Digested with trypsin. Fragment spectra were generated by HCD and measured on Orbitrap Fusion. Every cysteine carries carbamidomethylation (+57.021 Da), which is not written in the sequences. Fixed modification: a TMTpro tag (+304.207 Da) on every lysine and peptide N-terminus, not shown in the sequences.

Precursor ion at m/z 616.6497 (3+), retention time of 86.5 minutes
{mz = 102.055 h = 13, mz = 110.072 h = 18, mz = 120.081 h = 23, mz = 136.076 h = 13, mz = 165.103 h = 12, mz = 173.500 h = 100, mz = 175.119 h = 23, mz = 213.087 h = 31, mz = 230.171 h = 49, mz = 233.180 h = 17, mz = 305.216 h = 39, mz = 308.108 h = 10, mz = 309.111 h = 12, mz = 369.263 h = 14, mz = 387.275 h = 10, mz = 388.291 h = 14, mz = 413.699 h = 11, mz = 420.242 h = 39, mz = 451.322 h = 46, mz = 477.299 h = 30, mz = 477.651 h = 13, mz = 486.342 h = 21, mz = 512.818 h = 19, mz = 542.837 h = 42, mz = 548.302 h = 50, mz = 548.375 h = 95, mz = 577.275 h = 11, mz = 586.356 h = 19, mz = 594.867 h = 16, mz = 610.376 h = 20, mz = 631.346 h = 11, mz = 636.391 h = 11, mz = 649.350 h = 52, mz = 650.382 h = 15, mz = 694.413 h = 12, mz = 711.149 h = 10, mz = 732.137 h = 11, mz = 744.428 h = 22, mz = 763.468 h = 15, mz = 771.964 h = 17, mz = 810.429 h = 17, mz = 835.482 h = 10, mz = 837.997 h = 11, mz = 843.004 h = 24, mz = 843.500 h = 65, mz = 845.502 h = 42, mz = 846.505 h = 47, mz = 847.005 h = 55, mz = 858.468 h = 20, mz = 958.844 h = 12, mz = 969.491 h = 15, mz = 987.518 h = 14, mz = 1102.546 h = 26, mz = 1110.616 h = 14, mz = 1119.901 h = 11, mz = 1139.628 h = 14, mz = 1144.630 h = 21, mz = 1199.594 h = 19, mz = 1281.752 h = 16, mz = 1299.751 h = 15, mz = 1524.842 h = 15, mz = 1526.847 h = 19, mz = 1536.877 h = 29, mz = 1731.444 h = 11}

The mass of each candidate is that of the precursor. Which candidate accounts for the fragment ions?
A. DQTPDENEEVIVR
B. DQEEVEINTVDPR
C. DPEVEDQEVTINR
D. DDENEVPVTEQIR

A, that is, DQTPDENEEVIVR. Matches (b and y ions) = 11 for A, 3 for B, 2 for C and 2 for D.

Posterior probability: 99%
Peak annotations:
b3	649.350
b2	548.302
b1	420.242
cleaved tag	305.216
y9	1102.546
y1	175.119
y6	744.428
y4	486.342
y7	858.468
y10	1199.594
y8	987.518
y3-H2O	369.263
imm. E	102.055
y3	387.275